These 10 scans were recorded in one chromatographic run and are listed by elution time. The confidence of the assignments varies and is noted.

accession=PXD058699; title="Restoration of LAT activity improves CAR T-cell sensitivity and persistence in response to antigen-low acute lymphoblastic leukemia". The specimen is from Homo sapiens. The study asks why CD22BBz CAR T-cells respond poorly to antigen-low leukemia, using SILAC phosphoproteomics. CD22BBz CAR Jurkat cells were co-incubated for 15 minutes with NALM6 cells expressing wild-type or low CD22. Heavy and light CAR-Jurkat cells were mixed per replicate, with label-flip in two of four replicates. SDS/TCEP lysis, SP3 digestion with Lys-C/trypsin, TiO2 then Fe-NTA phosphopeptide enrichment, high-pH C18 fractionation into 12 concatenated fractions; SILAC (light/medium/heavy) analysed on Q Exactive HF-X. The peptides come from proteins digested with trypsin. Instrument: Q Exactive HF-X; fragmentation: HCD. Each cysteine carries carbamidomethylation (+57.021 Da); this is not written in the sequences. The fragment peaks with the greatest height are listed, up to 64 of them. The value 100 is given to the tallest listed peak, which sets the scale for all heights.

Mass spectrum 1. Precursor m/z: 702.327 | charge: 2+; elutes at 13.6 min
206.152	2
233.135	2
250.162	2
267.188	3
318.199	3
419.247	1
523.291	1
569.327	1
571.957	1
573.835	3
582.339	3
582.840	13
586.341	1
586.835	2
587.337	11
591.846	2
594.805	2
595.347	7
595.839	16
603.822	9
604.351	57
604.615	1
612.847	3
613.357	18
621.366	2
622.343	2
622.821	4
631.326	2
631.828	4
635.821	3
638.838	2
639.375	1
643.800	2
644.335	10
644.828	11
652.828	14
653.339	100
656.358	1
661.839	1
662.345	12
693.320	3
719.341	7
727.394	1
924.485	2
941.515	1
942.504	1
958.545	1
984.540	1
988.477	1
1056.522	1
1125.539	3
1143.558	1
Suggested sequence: SR[+6.0201]S[+79.9663]R[+6.0201]AS[+79.9663]PATHR[+6.0201] - 95%
Matched intensity: 38%; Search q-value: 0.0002; Protein match: Serine/arginine repetitive matrix protein 2 (SRRM2, Q9UQ35); Protein positions: 1864-1874; Taxon: Homo sapiens; Stretches of unproven order: S1-R2, S3-S6, P7-A8, H10-R11
Annotated peaks:
318.20	y2
419.25	y3
587.34	y5
250.16	b2
569.33	y5-H2O
656.36	y6-H3PO4
727.39	y7-H3PO4
1056.52	y9-H3PO4
233.14	b2-NH3
719.34	b6-H3PO4
988.48	b9-H3PO4
1125.54	b10-H3PO4
653.34	precursor-H3PO4^2+
693.32	precursor-H2O^2+

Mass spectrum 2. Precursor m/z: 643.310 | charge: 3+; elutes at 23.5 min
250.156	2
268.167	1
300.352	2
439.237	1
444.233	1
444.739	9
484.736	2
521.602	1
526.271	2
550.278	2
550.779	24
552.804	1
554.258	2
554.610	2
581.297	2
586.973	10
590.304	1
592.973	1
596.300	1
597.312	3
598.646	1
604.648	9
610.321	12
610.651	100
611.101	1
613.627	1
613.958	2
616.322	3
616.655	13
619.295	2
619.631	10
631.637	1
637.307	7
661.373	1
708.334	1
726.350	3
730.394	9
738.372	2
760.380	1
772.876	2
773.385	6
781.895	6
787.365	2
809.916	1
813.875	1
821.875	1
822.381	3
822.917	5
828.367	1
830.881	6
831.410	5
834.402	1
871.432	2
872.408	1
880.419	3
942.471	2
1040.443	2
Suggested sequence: APVSGSR[+6.0201]S[+79.9663]PDR[+6.0201]EASGSGGR[+6.0201] - 98%
Matched intensity: 69%; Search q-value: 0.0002; Protein match: NF-kappa-B-activating protein (NKAP, Q8N5F7); Protein positions: 2-20; Taxon: Homo sapiens; Stretches of unproven order: G5-R7, P9-D10, G15-R19
Annotated peaks:
439.24	y5
526.27	y6
597.31	y7
726.35	y8
444.74	y9^2+
550.78	y11^2+
787.37	y15^2+
830.88	y16^2+
554.26	y16^3+
880.42	y17^2+
619.63	y18^3+
268.17	b3
661.37	b7
828.37	b8
1040.44	b10
708.33	y8-H2O
871.43	y9-NH3
738.37	y15-H3PO4^2+
781.90	y16-H3PO4^2+
821.88	y16-H2O^2+
822.38	y16-NH3^2+
250.16	b3-H2O
730.39	b8-H3PO4
942.47	b10-H3PO4
552.80	b11-H3PO4^2+
610.65	precursor-H3PO4^3+
637.31	precursor-H2O^3+

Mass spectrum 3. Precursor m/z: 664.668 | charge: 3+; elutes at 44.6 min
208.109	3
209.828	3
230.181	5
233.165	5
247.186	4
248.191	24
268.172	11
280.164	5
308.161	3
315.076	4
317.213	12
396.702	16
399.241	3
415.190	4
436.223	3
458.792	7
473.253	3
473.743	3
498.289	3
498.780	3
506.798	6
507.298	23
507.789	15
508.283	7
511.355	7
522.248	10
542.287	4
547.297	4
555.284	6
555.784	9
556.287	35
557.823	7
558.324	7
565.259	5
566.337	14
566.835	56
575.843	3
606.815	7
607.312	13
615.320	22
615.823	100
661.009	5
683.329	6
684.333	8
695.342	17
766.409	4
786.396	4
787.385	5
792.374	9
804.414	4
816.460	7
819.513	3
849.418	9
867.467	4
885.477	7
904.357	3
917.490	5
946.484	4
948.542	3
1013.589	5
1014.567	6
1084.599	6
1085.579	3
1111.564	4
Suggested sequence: K[+4.0251]PAPLPPSSS[+79.9663]PGPPSQDSR[+6.0201] - 50%; alternatively K[+4.0251]PAPLPPSS[+79.9663]SPGPPSQDSR[+6.0201] - 20%; alternatively K[+4.0251]PAPLPPS[+79.9663]SSPGPPSQDSR[+6.0201] - 5%
Too few site-determining ions to place the modification firmly.
Annotated peaks under the best match:
268.17	y2
695.34	y6
396.70	y7^2+
849.42	y8
473.74	y9^2+
230.18	b2
511.36	b5
948.54	b10-H3PO4

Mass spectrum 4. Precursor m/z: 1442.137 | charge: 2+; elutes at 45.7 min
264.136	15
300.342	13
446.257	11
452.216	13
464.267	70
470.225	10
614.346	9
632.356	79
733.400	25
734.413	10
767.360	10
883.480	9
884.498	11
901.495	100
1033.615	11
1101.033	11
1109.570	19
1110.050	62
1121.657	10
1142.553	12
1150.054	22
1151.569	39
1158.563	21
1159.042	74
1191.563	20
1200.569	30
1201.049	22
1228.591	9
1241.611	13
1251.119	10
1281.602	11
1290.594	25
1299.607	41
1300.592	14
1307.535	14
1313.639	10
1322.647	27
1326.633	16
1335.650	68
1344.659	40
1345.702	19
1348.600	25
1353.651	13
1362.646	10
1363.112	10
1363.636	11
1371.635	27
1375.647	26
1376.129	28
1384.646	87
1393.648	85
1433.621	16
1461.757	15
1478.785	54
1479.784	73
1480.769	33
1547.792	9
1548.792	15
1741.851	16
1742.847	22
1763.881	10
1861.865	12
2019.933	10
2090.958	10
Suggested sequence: TS[+79.9663]PTTPEASATNS[+79.9663]PCTSK[+4.0251]PATPAPSEK[+4.0251] - 25%; alternatively T[+79.9663]SPTTPEASATNS[+79.9663]PCTSK[+4.0251]PATPAPSEK[+4.0251] - 20%; alternatively TSPTT[+79.9663]PEASATNS[+79.9663]PCTSK[+4.0251]PATPAPSEK[+4.0251] - 10%; alternatively TSPT[+79.9663]TPEASATNS[+79.9663]PCTSK[+4.0251]PATPAPSEK[+4.0251] - 10%
Too few site-determining ions to place the modification firmly.
Annotated peaks under the best match:
464.27	y4
632.36	y6
733.40	y7
901.50	y9
1033.62	y10
1478.79	y14
446.26	y4-H2O
614.35	y6-H2O
883.48	y9-H2O
1461.76	y14-NH3
1547.79	y15-H3PO4
1299.61	y25-NH3^2+
470.23	b5-H3PO4
767.36	b8-H3PO4
1433.62	precursor-NH3^2+
1479.78	y14 iso1
1548.79	y15-H3PO4 iso1

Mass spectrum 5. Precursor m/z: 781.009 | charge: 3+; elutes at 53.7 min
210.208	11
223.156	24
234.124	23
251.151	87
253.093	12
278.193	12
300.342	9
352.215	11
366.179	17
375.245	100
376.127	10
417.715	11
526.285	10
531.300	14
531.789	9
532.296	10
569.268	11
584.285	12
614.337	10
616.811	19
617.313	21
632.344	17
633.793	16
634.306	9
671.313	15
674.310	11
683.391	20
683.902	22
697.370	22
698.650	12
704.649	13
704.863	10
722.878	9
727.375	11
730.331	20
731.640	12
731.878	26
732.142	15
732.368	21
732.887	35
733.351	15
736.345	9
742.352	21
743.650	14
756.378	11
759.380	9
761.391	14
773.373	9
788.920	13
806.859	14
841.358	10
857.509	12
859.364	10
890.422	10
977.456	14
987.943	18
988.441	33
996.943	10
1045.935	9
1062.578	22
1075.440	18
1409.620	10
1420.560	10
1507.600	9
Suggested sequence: LHDFLAHSSEESEETSS[+79.9663]PPR[+6.0201] - 90%; alternatively LHDFLAHSSEESEETS[+79.9663]SPPR[+6.0201] - 10%
Too few site-determining ions to place the modification firmly.
Matched intensity: 45%; Protein match: Transcriptional regulator ATRX (ATRX, P46100); Protein positions: 18-37; Taxon: Homo sapiens; Stretches of unproven order: L1-H2, F4-A6, S9-E10, S12-E13, T15-S17, P19-R20
Annotated peaks under the best match:
278.19	y2
375.25	y3
730.33	y6
859.36	y7
1075.44	y9
1420.56	y12
1507.60	y13
1045.94	y18^2+
251.15	b2
366.18	b3
697.37	b6
417.72	b7^2+
569.27	b10^2+
633.79	b11^2+
531.30	y5-H3PO4
632.34	y6-H3PO4
761.39	y7-H3PO4
841.36	y7-H2O
890.42	y8-H3PO4
977.46	y9-H3PO4
1409.62	y13-H3PO4
996.94	y18-H3PO4^2+
223.16	a2
253.09	internal-HD

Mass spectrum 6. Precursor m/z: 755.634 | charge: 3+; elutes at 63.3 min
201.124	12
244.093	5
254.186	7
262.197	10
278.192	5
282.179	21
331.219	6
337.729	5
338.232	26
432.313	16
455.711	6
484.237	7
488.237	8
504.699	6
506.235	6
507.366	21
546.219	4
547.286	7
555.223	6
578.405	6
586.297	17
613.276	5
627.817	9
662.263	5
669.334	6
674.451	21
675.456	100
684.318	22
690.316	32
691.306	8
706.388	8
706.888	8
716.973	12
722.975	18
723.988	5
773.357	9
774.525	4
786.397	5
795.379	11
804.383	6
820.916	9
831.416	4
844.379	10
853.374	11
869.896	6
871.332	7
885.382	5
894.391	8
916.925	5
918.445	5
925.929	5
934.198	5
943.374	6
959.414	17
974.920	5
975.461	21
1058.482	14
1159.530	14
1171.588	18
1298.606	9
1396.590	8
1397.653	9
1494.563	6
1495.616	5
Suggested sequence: R[+6.0201]VS[+79.9663]S[+79.9663]DEEHTVDSCISDMK[+4.0251] - 99%
Matched intensity: 20%; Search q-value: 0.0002; Protein match: Ubiquitin carboxyl-terminal hydrolase 34 (USP34, Q70CQ2); Protein positions: 3356-3373; Taxon: Homo sapiens; Stretches of unproven order: R1-V2, S3-H8, S12-I14, S15-D16, M17-K18
Annotated peaks:
282.18	y2
484.24	y4
844.38	y7
959.41	y8
1058.48	y9
1159.53	y10
262.20	b2
331.22	b3-H3PO4
871.33	b7-H3PO4
504.70	b8-H3PO4^2+
555.22	b9-H3PO4^2+
943.37	b16-H3PO4^2+
722.98	precursor-H3PO4^3+

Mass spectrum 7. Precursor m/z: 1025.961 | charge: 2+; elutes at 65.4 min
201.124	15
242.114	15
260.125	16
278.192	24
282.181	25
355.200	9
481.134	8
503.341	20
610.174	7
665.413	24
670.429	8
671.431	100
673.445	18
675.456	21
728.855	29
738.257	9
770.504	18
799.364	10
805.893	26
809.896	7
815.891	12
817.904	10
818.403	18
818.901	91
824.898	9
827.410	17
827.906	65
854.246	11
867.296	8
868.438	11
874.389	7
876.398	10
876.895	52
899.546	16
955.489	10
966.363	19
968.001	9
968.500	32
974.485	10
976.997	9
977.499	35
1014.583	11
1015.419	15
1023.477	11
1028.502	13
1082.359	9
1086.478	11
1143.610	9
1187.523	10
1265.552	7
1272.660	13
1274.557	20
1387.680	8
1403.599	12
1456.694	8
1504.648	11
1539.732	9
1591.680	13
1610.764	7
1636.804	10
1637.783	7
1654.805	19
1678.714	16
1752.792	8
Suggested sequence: SATLSSTESTASEMQEEMK[+4.0251] - 99%
Matched intensity: 15%; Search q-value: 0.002; Protein match: A-kinase anchor protein 12 (AKAP12, Q02952); Protein positions: 640-658; Taxon: Homo sapiens; Stretches of unproven order: S1-T3, A11-E13, M14-E17, M18-K19
Annotated peaks:
282.18	y2
799.36	y6
1086.48	y9
1187.52	y10
1274.56	y11
1403.60	y12
1504.65	y13
1591.68	y14
1678.71	y15
260.13	b3
242.11	b3-H2O
355.20	b4-H2O

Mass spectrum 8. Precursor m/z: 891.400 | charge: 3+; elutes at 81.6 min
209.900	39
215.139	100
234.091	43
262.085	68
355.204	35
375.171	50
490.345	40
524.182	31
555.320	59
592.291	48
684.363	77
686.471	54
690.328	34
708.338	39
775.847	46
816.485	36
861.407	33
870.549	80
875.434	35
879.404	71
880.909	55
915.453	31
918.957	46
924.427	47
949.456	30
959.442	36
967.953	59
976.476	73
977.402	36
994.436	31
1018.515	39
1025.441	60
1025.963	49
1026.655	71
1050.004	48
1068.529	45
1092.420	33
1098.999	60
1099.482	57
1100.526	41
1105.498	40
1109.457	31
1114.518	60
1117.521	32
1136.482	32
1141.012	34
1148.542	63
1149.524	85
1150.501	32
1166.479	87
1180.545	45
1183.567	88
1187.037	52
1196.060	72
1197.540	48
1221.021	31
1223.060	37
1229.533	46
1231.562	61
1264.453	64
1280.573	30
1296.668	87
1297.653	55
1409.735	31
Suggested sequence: TICTFDSSGFESM[+15.9949]S[+79.9663]PIK[+4.0251]ETVSSR[+6.0201] - 80%; alternatively TICTFDSSGFES[+79.9663]M[+15.9949]SPIK[+4.0251]ETVSSR[+6.0201] - 15%
Too few site-determining ions to place the modification firmly.
Protein match: Cell division cycle-associated protein 2 (CDCA2, Q69YH5); Protein positions: 923-945; Taxon: Homo sapiens
Annotated peaks under the best match:
355.20	y3
555.32	y5
684.36	y6
816.49	y7
880.91	y15^2+
924.43	y16^2+
967.95	y17^2+
1099.00	y19^2+
1149.52	y20^2+
1229.53	y21^2+
215.14	b2
375.17	b3
875.43	y16-H3PO4^2+
918.96	y17-H3PO4^2+
959.44	y17-NH3^2+
976.48	y18-H3PO4^2+
1050.00	y19-H3PO4^2+
1100.53	y20-H3PO4^2+
1117.52	y20-CH4SO^2+
1141.01	y20-NH3^2+
1180.55	y21-H3PO4^2+
1221.02	y21-NH3^2+
1150.50	b20-H2O^2+
1197.54	b22-H3PO4^2+
524.18	internal-CTFD

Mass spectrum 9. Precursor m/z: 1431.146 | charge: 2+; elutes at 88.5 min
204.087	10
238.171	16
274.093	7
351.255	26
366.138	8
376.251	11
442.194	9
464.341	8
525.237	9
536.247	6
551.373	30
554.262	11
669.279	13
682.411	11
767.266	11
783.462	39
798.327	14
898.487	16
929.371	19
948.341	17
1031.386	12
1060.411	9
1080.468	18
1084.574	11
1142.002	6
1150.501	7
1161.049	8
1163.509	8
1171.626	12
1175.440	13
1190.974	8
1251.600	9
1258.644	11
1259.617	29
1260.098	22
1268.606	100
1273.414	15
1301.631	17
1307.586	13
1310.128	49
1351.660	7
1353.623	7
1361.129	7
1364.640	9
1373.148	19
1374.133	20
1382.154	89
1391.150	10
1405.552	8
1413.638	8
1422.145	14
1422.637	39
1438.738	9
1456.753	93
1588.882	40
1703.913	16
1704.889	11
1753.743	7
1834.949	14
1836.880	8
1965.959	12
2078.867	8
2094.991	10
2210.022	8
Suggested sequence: SGT[+79.9663]PTQDEMMDK[+4.0251]PTSSSVDTMSLLSK[+4.0251] - 65%; alternatively S[+79.9663]GTPTQDEMMDK[+4.0251]PTSSSVDTMSLLSK[+4.0251] - 25%
Too few site-determining ions to place the modification firmly.
Protein match: Regulation of nuclear pre-mRNA domain-containing protein 2 (RPRD2, Q5VT52); Protein positions: 730-755; Taxon: Homo sapiens
Annotated peaks under the best match:
238.17	y2
351.26	y3
464.34	y4
551.37	y5
682.41	y6
783.46	y7
898.49	y8
1084.57	y10
1171.63	y11
1258.64	y12
1456.75	y14
1588.88	y15
1703.91	y16
1834.95	y17
1965.96	y18
2094.99	y19
2210.02	y20
1268.61	y23^2+
767.27	b7
1273.41	b11
1405.55	b12
1438.74	y14-H2O
1161.05	y21-NH3^2+
1259.62	y23-H2O^2+
1260.10	y23-NH3^2+
1310.13	y24-H3PO4^2+
554.26	b6-H3PO4
669.28	b7-H3PO4
798.33	b8-H3PO4
929.37	b9-H3PO4
1060.41	b10-H3PO4
1175.44	b11-H3PO4
1031.39	b19-NH3^2+
1150.50	b22-H3PO4^2+
1190.97	b22-NH3^2+
1382.15	precursor-H3PO4^2+
1422.15	precursor-H2O^2+
1422.64	precursor-NH3^2+
442.19	internal-PTQD

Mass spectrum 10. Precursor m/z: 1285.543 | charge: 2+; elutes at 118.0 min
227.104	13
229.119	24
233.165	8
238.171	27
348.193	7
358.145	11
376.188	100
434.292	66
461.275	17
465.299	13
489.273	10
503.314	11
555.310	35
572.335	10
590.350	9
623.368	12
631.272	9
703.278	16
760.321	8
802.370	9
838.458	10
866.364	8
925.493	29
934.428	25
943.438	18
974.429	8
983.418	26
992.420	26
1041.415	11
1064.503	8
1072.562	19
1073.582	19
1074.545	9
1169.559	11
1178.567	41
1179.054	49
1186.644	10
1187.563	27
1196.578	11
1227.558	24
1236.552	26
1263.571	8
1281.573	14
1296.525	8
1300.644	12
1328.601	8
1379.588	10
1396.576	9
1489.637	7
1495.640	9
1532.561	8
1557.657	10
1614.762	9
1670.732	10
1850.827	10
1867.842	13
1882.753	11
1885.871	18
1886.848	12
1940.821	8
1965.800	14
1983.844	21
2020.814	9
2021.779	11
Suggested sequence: LDFLPEMMVDHCS[+79.9663]LNSS[+79.9663]PVSK[+4.0251] - 95%
Matched intensity: 41%; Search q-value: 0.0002; Protein match: Isoform 4 of CUGBP Elav-like family member 1 (CELF1, Q92879-4); Protein positions: 6-26; Taxon: Homo sapiens; Stretches of unproven order: L1-D2, P5-H11, C12-L14, S16-S17, P18-V19, S20-K21
Annotated peaks:
238.17	y2
434.29	y4
802.37	y7
1041.42	y17^2+
229.12	b2
376.19	b3
489.27	b4
1328.60	b11
1882.75	b15
503.31	y5-H3PO4
590.35	y6-H3PO4
1281.57	y11-H3PO4
1983.84	y17-H3PO4
992.42	y17-H3PO4^2+
1557.66	b13-H3PO4
1670.73	b14-H3PO4
348.19	a3
461.28	a4
1236.55	precursor-H3PO4^2+
358.15	internal-PEM
703.28	internal-PEMMVD